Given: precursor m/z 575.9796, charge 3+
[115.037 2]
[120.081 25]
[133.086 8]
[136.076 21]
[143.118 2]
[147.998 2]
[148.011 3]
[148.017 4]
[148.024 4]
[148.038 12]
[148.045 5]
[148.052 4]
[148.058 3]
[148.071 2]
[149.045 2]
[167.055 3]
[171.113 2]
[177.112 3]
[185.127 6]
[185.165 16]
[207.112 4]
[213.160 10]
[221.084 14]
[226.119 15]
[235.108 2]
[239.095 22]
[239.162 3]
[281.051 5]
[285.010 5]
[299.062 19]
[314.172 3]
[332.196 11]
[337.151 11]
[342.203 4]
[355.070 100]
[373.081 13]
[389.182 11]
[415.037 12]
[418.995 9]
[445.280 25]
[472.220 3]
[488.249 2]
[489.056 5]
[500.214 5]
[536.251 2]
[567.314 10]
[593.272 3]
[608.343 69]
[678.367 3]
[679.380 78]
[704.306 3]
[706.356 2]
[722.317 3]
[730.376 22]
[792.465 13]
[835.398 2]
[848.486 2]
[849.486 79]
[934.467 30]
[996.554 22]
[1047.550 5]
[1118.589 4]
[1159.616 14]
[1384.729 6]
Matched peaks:
120.081,Imm-F
136.076,Imm-Y
143.118,int GL-CO
171.113,int GL
185.127,y1
185.165,a2
207.112,int AY-CO
213.160,b2
226.119,int PQ
235.108,int AY
332.196,y2
342.203,b3
389.182,int PQY
445.280,y3
536.251,int PQYF
567.314,b5
593.272,int PQYFG
608.343,y4
679.380,y5
706.356,int PQYFGL
730.376,b6
792.465,y6
849.486,y7
934.467,b8
996.554,y8
1047.550,b9
1118.589,b10
1159.616,y9
1384.729,y11
Top candidate: VIEPQYFGLAYLFR(+10)
Conf.: 0.99
Runners-up: none
PTMs: a heavy SILAC label on R14; Molecular formula: C79[13C]6H122N14[15N]4O20; Monoisotopic mass: 1724.9165 Da; Precursor mass error: +0.2 ppm; Share of listed intensity explained: 63%; Bonds covered: 11 of 13; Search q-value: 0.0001; Organism: Homo sapiens; Measured neutral mass: 1724.917 Da; Order not shown by the fragments: V1-I2, P4-Q5

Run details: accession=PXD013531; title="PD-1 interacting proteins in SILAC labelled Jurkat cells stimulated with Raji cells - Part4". The sample is from Homo sapiens. Sample details: strain: Jurkat T cells with heavy-labelled Raji B cells; material: PD-1-OST affinity-purified complexes from cell lysate; extract: Strep-Tactin affinity purification. Protein digestion was performed with trypsin. Tandem mass spectra were obtained on Orbitrap Fusion Lumos. Fragment peaks have been charge-reduced to 1+ wherever their charge could be determined.